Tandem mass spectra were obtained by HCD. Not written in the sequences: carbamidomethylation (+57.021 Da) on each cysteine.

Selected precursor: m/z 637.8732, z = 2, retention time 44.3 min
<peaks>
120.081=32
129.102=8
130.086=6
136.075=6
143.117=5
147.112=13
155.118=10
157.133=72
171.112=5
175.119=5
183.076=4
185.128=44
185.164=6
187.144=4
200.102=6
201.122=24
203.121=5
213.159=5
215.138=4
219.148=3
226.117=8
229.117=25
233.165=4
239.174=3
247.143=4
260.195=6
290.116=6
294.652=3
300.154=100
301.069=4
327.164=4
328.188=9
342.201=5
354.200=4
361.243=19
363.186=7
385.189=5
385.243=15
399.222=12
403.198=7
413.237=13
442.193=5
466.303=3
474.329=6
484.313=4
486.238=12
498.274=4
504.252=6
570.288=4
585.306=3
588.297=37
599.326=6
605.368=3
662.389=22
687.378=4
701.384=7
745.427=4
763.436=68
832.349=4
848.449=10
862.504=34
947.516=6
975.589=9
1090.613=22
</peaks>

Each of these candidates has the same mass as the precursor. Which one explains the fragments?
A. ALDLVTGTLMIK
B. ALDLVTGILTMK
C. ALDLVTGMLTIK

C
For the b and y ions, the match counts are 11 for A, 10 for B and 13 for C.

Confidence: 99%
Interpreted peaks: 147.11 [y1 +K], 260.20 [y2 +I], 361.24 [y3 +T], 474.33 [y4 +L], 605.37 [y5 +M], 662.39 [y6 +G], 763.44 [y7 +T], 862.50 [y8 +V], 975.59 [y9 +L], 1090.61 [y10 +D], 185.13 [b2 +AL], 300.15 [b3 +D], 413.24 [b4 +L], 129.10 [y1-H2O], 130.09 [y1-NH3], 745.43 [y7-H2O], 157.13 [a2], 385.24 [a4], 185.16 [internal-LV-CO], 187.14 [internal-LT-CO], 201.12 [internal-VT], 213.16 [internal-LV], 215.14 [internal-LT], 229.12 [internal-LD], 290.12 [internal-TGM], 328.19 [internal-DLV], 342.20 [internal-LDL], 403.20 [internal-TGML]